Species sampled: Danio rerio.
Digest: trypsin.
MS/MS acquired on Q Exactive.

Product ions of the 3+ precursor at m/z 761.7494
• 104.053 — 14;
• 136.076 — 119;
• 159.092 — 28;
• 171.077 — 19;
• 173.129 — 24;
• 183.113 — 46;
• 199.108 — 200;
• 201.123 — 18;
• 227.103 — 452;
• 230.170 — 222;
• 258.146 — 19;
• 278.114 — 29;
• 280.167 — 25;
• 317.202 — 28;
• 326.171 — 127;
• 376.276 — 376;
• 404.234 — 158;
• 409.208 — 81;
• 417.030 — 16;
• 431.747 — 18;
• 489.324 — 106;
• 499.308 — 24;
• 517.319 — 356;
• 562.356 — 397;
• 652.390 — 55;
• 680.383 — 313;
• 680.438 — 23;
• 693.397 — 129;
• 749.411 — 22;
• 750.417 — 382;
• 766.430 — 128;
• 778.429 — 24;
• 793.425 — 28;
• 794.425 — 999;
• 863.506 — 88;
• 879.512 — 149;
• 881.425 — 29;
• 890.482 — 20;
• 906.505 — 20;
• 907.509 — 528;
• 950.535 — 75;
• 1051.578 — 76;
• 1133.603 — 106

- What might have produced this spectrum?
  - (tmt)-SSIYNIPEVTSLGMWK(tmt): firm

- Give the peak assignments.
  104.053 M immonium | 136.076 Y immonium | 159.092 W immonium | 173.129 internal-SI-CO | 183.113 internal-SI-H2O | 199.108 internal-PE-CO | 201.123 internal-SI | 227.103 internal-PE | 230.170 tag ion | 258.146 internal-SLG | 278.114 internal-YN | 317.202 b1 | 326.171 internal-PEV | 376.276 y1 | 404.234 b2 | 489.324 a3 | 499.308 b3-H2O | 517.319 b3 | 562.356 y2 | 652.390 a4 | 680.383 b4 | 693.397 y3 | 750.417 y4 | 766.430 a5 | 794.425 b5 | 863.506 y5 | 879.512 a6 | 890.482 b6-NH3 | 907.509 b6 | 950.535 y6 | 1051.578 y7 | 1133.603 b8

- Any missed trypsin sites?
  None present.

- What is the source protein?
  Complement C3a, tandem duplicate 3 (c3a.3, F1QX13), residues 188 to 203.